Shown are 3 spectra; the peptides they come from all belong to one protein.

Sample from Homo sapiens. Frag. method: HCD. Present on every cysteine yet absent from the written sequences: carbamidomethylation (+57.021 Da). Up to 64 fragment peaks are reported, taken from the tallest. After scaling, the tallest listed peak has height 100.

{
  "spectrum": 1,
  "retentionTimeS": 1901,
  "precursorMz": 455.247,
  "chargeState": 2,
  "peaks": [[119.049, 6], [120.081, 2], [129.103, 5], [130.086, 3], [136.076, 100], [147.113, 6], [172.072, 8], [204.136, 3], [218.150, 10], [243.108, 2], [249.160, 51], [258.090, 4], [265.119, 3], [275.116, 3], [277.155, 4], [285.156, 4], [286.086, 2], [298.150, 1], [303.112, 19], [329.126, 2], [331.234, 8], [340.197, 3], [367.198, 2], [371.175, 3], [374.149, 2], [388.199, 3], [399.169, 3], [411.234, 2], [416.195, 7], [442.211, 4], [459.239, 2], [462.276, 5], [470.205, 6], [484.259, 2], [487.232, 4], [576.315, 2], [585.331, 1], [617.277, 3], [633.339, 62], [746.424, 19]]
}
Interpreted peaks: y1 (147.113) | y2 (218.150) | y3 (331.234) | y4 (462.276) | y5 (576.315) | y6 (633.339) | y7 (746.424) | b2 (277.155) | y1-H2O (129.103) | y1-NH3 (130.086) | a2 (249.160) | int. GN (172.072) | int. LGN (285.156) | int. GNM (303.112) | int. LGNM (416.195) | Y immonium (136.076)
Proposed sequence: YLGNMLAK, probability 0.99

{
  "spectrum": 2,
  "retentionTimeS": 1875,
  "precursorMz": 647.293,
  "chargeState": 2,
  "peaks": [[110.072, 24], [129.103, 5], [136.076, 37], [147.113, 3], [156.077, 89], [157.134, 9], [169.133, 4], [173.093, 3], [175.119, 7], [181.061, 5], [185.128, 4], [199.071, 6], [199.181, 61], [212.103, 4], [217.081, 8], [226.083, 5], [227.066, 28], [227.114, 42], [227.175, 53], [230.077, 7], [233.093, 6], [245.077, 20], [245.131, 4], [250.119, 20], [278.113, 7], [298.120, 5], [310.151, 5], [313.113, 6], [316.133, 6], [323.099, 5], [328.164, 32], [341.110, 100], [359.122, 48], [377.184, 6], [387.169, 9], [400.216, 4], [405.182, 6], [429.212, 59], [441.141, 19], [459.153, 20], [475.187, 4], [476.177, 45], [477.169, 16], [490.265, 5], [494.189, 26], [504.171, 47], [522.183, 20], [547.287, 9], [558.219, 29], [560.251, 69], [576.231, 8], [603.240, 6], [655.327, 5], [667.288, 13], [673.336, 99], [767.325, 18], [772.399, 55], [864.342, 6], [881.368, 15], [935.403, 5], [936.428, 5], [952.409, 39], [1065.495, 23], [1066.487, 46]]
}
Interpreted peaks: y1 (156.077) | y2 (227.114) | y3 (328.164) | y4 (429.212) | y5 (560.251) | y6 (673.336) | y7 (772.399) | b2 (245.077) | b3 (359.122) | b4 (522.183) | y3-H2O (310.151) | y6-H2O (655.327) | b2-H2O (227.066) | b3-H2O (341.110) | b4-H2O (504.171) | b5-H2O (603.240) | a2 (217.081) | a4 (494.189) | int. TA (173.093) | int. DN (230.077) | int. IM (245.131) | int. NY-CO (250.119) | int. NY (278.113) | int. NYV (377.184) | int. MTTA (405.182) | int. NYVI (490.265) | H immonium (110.072) | Y immonium (136.076)
Proposed sequence: EDNYVIMTTAH, probability 0.99

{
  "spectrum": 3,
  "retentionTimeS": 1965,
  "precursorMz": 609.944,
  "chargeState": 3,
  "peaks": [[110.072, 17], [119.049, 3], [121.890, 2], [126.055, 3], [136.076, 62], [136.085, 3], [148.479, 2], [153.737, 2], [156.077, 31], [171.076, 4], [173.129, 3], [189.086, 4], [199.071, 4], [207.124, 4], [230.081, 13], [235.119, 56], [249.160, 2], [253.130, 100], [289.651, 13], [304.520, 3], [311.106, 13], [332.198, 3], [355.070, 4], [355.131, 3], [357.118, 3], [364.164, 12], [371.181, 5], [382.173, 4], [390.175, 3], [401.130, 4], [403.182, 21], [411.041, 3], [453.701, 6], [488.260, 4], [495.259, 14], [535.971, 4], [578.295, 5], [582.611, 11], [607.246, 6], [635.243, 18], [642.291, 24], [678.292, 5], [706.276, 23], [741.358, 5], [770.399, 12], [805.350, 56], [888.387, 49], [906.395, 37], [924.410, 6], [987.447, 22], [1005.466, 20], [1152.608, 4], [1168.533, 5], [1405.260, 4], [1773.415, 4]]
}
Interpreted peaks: y1 (156.077) | y2 (253.130) | y3 (382.173) | y4 (495.259) | y5 (642.291) | y6 (805.350) | y6^2 (403.182) | y8 (1005.466) | b9 (924.410) | y2-H2O (235.119) | y3-H2O (364.164) | y5-CH4SO (578.295) | y6-CH4SO (741.358) | y6-CH4SO^2 (371.181) | b2-H2O (199.071) | b4-H2O (401.130) | b6-H2O (635.243) | b7-H2O (706.276) | b9-H2O (906.395) | b9-H2O^2 (453.701) | b11-H2O (1168.533) | a2 (189.086) | int. YM[+15.9949] (311.106) | H immonium (110.072) | Y immonium (136.076)
Proposed sequence: ESDSPHAVTVYM[+15.9949]LEPH, probability 0.99

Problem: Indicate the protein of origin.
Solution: Endoplasmic reticulum lectin 1 (ERLEC1, Q96DZ1).

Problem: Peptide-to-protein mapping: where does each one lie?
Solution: EDNYVIMTTAH (63-73), YLGNMLAK (150-157), ESDSPHAVTVYMLEPH (438-453).

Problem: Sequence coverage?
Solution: Together they cover 35 out of 483 residues (7%).